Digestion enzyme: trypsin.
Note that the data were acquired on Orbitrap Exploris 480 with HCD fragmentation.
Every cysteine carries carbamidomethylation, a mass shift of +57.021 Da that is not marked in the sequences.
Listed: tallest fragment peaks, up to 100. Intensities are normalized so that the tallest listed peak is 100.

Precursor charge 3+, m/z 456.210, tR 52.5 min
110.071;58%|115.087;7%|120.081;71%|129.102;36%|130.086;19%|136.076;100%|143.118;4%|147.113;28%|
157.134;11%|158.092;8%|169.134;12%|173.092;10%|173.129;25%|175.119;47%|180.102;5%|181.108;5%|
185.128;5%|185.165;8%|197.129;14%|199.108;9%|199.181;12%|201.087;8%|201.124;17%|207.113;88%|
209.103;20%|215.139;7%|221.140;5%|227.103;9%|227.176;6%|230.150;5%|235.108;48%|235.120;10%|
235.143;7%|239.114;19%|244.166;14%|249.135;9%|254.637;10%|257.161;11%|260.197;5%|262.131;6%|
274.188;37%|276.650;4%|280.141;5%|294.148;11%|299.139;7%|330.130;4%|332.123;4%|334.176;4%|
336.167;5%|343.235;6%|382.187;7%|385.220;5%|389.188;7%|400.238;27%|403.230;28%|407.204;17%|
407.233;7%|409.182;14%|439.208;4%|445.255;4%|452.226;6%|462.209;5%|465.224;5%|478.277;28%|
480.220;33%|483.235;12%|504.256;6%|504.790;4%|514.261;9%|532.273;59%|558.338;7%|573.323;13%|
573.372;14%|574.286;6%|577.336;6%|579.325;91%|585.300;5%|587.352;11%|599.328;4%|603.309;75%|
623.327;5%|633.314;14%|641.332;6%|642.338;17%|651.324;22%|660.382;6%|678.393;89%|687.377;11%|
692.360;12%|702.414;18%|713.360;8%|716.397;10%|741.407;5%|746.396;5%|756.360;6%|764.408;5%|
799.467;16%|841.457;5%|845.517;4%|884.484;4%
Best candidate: HAAEAMDSFLM(+15.99)K [99%]
Modifications: oxidation on M11 | Explained intensity: 22% | Bond coverage: 9 of 11 | Neutral mass: 1365.608 Da | Order not shown by the fragments: H1-A2, S8-F9
Identified fragments:
* 120.081 = Imm-F
* 110.071 = Imm-H
* 129.102 = y1-H2O
* 480.220 = b5
* 147.113 = y1
* 209.103 = b2
* 130.086 = y1-NH3
* 409.182 = b4
* 692.360 = y6-CH4SO
* 294.148 = y2
* 407.233 = y3
* 452.226 = a5
* 756.360 = y6
* 262.131 = b3-H2O
* 641.332 = y5
* 577.336 = y5-CH4SO
* 343.235 = y3-CH4SO
* 230.150 = y2-CH4SO
* 181.108 = a2
* 462.209 = b5-H2O
* 280.141 = b3
* 623.327 = y5-H2O
Probably mixed in: FPHTPALAEEVR/3 at m/z 456.24, with y1 175.119, y2 274.188, b3 382.187, y3 403.230, b4 483.235, y4 532.273, y5 603.309, b6 651.324, y6 716.397, b7 764.408, y8 884.484